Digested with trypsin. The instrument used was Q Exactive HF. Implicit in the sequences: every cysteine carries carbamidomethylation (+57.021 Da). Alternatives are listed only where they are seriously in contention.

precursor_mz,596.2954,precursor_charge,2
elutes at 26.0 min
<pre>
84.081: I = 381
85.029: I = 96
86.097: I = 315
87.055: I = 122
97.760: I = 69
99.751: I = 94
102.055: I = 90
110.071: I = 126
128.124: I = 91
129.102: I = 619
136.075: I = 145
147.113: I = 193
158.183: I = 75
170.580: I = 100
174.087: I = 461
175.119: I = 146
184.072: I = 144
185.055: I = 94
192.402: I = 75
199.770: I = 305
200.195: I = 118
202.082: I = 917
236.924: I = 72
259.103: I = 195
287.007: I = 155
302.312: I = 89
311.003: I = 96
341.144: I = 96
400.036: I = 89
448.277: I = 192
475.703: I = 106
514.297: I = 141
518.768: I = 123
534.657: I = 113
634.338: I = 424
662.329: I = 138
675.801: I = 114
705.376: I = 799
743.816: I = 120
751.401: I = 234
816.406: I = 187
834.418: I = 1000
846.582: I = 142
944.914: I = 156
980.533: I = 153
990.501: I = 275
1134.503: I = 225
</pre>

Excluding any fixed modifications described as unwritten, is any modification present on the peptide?
No reportable modification.

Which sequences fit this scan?
NSGVEAGETSIK (prob. 99%)

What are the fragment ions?
84.08 imm(K-NH3), 86.10 imm(L/I), 87.06 a1, 102.06 imm(E), 129.10 y1-H2O, 147.11 y1, 174.09 a2, 184.07 b2-H2O, 185.06 b2-NH3, 202.08 b2, 259.10 b3, 341.14 b4-NH3, 448.28 y4, 634.34 y6, 705.38 y7, 816.41 y8-H2O, 834.42 y8, 990.50 y10

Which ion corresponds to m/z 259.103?
Identity of m/z 259.103: b3 - the first 3 residues (NSG), charge 1+.